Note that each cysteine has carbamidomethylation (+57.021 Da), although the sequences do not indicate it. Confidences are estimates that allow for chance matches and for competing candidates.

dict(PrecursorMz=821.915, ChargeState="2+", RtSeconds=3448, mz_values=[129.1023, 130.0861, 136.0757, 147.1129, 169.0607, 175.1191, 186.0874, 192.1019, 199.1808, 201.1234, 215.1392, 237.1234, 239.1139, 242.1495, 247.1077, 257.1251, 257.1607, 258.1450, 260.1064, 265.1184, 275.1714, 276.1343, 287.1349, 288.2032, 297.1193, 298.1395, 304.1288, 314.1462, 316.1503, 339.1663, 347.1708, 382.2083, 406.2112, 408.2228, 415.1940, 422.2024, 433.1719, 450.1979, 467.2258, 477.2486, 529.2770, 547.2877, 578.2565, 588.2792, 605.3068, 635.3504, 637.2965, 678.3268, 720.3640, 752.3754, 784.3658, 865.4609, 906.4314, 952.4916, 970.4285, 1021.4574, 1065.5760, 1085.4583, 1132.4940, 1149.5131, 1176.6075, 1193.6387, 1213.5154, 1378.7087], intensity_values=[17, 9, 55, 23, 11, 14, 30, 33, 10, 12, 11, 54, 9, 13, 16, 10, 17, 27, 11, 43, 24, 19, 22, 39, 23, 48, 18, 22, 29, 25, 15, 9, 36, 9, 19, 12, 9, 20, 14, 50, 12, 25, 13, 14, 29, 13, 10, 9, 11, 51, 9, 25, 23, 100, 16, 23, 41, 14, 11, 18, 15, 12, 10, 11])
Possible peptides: {"YTGQQISLFQAMQK": "very strong"}
Elemental formula: C73H115N19O22S | Calculated monoisotopic mass: 1641.8185 Da | Intensity explained: 65% | Bonds covered: 11 of 13 | Observed mass: 1641.815 Da | Order not shown by the fragments: Y1-T2, G3-Q4
Peak identities: 147.1129 -> y1, 275.1714 -> y2, 406.2112 -> y3, 477.2486 -> y4, 605.3068 -> y5, 752.3754 -> y6, 865.4609 -> y7, 952.4916 -> y8, 1065.5760 -> y9, 1193.6387 -> y10, 1378.7087 -> y12, 265.1184 -> b2, 450.1979 -> b4, 578.2565 -> b5, 129.1023 -> y1-H2O, 130.0861 -> y1-NH3, 257.1607 -> y2-H2O, 258.1450 -> y2-NH3, 588.2792 -> y5-NH3, 1176.6075 -> y10-NH3, 247.1077 -> b2-H2O, 304.1288 -> b3-H2O, 433.1719 -> b4-NH3, 237.1234 -> a2, 422.2024 -> a4, 186.0874 -> internal GQ, 201.1234 -> internal IS, 242.1495 -> internal QI, 257.1251 -> internal QQ, 260.1064 -> internal MQ, 276.1343 -> internal FQ, 287.1349 -> internal TGQ, 314.1462 -> internal GQQ, 347.1708 -> internal FQA, 415.1940 -> internal TGQQ, 136.0757 -> immonium Y

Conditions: organism=Homo sapiens. Recorded for this sample: clinical group: histologically normal; time: adult; material: CD4+ T cells; extract: basic reversed-phase peptide fractionation; method: basic reversed-phase fractionation, LTQ Orbitrap Elite; fraction: 13. Fragmentation | HCD.